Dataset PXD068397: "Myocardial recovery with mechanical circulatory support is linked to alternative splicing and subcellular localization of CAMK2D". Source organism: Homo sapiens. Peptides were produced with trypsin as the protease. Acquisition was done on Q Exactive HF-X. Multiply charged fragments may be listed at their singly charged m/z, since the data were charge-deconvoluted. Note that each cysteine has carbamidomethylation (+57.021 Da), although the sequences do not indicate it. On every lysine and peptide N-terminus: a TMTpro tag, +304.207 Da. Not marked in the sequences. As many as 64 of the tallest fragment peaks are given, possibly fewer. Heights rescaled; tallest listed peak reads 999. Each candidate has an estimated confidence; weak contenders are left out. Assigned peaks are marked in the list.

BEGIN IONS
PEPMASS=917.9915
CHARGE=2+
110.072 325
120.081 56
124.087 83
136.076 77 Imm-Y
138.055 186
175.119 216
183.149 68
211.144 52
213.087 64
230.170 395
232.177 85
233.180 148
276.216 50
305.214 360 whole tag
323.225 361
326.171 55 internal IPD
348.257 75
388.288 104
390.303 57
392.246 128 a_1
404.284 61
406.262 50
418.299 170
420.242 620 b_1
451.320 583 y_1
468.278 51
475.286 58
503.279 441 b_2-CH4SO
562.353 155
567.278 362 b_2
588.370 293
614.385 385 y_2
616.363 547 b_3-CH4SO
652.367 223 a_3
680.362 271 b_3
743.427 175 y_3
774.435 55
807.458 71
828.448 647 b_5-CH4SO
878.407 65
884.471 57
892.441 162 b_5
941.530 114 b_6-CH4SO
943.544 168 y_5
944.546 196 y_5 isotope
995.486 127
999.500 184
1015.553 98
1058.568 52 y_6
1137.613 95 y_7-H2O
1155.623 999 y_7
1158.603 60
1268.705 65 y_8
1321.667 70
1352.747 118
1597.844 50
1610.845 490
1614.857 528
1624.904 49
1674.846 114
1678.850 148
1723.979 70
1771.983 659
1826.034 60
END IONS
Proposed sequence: DM[Oxidation]IPDLSEYK
Conf.: 0.99
Modifications: oxidation on M2
Chemical formula: C69[13C]14H133N13[15N]4O26S
Calculated monoisotopic mass: 1833.9679 Da
Precursor error: +0.3 ppm
Explained intensity: 52%
Backbone bonds with an ion: 8 of 9
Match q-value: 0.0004
Protein: Dynamin-like GTPase OPA1, mitochondrial (OPA1, O60313)
Organism: Homo sapiens
Measured neutral mass: 1833.968 Da